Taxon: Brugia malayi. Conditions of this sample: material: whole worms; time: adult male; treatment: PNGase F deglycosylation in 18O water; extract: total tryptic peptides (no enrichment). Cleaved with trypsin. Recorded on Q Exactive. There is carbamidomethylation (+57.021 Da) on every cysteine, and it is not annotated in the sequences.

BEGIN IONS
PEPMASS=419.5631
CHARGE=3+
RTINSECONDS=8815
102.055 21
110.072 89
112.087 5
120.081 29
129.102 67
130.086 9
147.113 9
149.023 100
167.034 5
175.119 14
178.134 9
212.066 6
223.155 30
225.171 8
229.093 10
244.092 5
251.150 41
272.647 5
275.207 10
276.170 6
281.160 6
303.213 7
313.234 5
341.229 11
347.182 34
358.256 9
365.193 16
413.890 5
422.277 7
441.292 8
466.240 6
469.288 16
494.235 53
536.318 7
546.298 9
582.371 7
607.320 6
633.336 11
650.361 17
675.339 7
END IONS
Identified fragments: 147.113 is y1+, 275.207 is y2+, 422.277 is y3+, 536.318 is y4+, 650.361 is y5+, 251.150 is b2+, 365.193 is b3+, 494.235 is b4+, 607.320 is b5+, 129.102 is y1-H2O+, 130.086 is y1-NH3+, 633.336 is y5-NH3+, 347.182 is b3-H2O+, 223.155 is a2+, 466.240 is a4+, 413.890 is precursor-NH3+++, 229.093 is internal NN, 244.092 is internal NE, 276.170 is internal FK, 102.055 is immonium E, 110.072 is immonium H, 120.081 is immonium F
Rank 1: HLNEINNFKK (prob. 99%)
Chemical formula: C56H89N17O16; Monoisotopic mass: 1255.6673 Da; Precursor error: +0.1 ppm; Matched intensity: 67%; Bonds covered: 8 of 9; Neutral mass: 1255.667 Da; Stretches of unproven order: H1-L2
Looks chimeric with: RLAQLENEKR (3+, m/z 419.57): 175.119 is y1+, 303.213 is y2+, 341.229 is b3+, 469.288 is b4+, 546.298 is y4+, 582.371 is b5+, 675.339 is y5+